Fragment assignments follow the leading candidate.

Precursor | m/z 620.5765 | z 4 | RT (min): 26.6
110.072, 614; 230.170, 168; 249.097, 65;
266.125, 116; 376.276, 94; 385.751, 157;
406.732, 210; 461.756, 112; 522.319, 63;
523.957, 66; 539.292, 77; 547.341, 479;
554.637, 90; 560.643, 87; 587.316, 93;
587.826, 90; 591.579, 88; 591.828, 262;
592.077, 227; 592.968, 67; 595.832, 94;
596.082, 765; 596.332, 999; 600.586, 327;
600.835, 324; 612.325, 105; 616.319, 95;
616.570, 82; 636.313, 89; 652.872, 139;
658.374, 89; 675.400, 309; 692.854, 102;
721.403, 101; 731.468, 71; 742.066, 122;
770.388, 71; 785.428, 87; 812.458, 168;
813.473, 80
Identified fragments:
m/z 110.072: imm. H
m/z 230.170: intact tag
m/z 266.125: internal HQ
m/z 376.276: y1
m/z 385.751: b3-H3PO4^2+
m/z 406.732: y5^2+
m/z 539.292: y7^2+
m/z 547.341: y3
m/z 587.316: y8-NH3^2+
m/z 595.832: y8^2+
m/z 596.082: prec-H3PO4^4+
m/z 596.332: b8-H3PO4^2+
m/z 616.319: prec-NH3^4+
m/z 616.570: prec-NH3^4+ 13C
m/z 636.313: b8-H2O^2+
m/z 652.872: b9-H3PO4^2+
m/z 658.374: y4-NH3
m/z 675.400: y4
m/z 692.854: b9-H2O^2+
m/z 721.403: b10-H3PO4^2+
m/z 770.388: b10^2+
m/z 785.428: b11-H3PO4^2+
m/z 812.458: y5
Sequence: [TMT6plex]-K[TMT6plex]NS[Phospho]GGGYSIHQHQGNK[TMT6plex] (confidence 90%); else [TMT6plex]-K[TMT6plex]NSGGGYS[Phospho]IHQHQGNK[TMT6plex] (confidence 10%)
These differ only in where the modification sits.
PTMs: a TMT 6/10/11-plex tag on the N-terminus, a TMT 6/10/11-plex tag on K1, phosphorylation on S3 and a TMT 6/10/11-plex tag on K16; Elemental formula: C95[13C]12H171N29[15N]3O33P; Protein match: Arf-GAP with SH3 domain, ANK repeat and PH domain-containing protein 3 (Asap3, Q5U464); Residues: 284-299; Organism: Mus musculus; Neutral mass: 2478.277 Da

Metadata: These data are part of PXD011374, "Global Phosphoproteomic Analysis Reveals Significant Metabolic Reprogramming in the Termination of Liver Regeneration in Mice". The biological source of the sample is Mus musculus. Conditions of this sample: material: liver; extract: phosphopeptides (IMAC enrichment). Peptides were produced with trypsin as the protease. Note that the data were acquired on Q Exactive Plus with HCD fragmentation.